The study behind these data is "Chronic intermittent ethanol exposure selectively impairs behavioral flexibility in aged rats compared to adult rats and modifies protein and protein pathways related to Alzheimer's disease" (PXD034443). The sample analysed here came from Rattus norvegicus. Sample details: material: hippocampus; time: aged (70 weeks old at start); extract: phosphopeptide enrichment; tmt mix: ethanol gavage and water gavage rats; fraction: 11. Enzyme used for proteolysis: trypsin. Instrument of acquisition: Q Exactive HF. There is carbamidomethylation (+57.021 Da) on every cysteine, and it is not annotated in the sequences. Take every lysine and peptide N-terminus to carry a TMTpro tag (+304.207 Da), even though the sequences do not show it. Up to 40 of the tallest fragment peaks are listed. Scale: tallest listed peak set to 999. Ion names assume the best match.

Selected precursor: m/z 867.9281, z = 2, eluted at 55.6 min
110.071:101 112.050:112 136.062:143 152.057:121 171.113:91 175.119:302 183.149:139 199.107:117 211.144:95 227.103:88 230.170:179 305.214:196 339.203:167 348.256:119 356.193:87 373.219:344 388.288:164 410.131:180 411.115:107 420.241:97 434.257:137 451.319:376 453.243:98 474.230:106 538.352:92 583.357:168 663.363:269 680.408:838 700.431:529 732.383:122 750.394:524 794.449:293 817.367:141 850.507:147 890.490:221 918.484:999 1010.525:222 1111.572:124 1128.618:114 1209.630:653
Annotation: y8 = 817.37, b1 +E = 434.26, b3 +TQ = 663.36, b4 +S = 750.39, b6 +PA = 918.48, b8 +PL = 1128.62, b4-H2O = 732.38, a6 = 890.49, int PLQ = 339.20, int LQN = 356.19, int PLQN = 453.24, whole tag = 305.21
Possible identities:
  ETQSPAPLQNSSGD: 80%
  other: 20%